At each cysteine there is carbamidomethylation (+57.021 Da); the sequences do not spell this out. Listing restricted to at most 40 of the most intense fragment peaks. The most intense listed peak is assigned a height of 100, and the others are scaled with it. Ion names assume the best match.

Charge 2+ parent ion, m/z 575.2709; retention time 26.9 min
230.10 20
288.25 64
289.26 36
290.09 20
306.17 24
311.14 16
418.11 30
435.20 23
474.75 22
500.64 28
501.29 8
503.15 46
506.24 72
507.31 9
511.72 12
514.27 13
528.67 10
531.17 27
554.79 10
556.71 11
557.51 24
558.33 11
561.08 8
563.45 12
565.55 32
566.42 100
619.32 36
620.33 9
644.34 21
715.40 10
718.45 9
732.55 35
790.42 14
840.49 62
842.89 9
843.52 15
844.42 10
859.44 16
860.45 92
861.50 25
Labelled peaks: parent-H2O^2 566.42, y_7 860.45, y_4 506.24, y_5 619.32, y_6 732.55, b_3 418.11, b_4 531.17, y_7 isotope 861.50, y_2 306.17, y_3 435.20, b_5 644.34, b_2 290.09, b_4-NH3 514.27, b_6 or y_6-NH3 715.40, y_4 isotope 507.31, y_5 isotope 620.33
Assignment: CEQLLAEMR
Confidence: high
Modified residues: only the fixed ones; Formula: C46H80N14O16S2; Calculated monoisotopic mass: 1148.5318 Da; Share of listed intensity explained: 52%; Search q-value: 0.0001; Protein: Mitochondrial RNA binding complex 1 subunit (Tb10.70.7960, Q38CK0); Residues: 163-171; Organism: Trypanosoma brucei; Observed mass: 1148.527 Da; Residues whose order the peaks leave open: C1-E2, M8-R9

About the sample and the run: The sample was prepared from Trypanosoma brucei brucei TREU927. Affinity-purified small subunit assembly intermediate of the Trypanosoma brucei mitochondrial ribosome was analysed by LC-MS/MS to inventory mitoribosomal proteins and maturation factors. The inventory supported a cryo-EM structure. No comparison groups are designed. Recorded for this sample: strain: TREU927; material: affinity-purified mitoribosomal small subunit assembly intermediate. The protein sample was treated with trypsin for digestion. Spectrometer: LTQ Orbitrap Elite. Fragment tolerance: 0.5 m/z.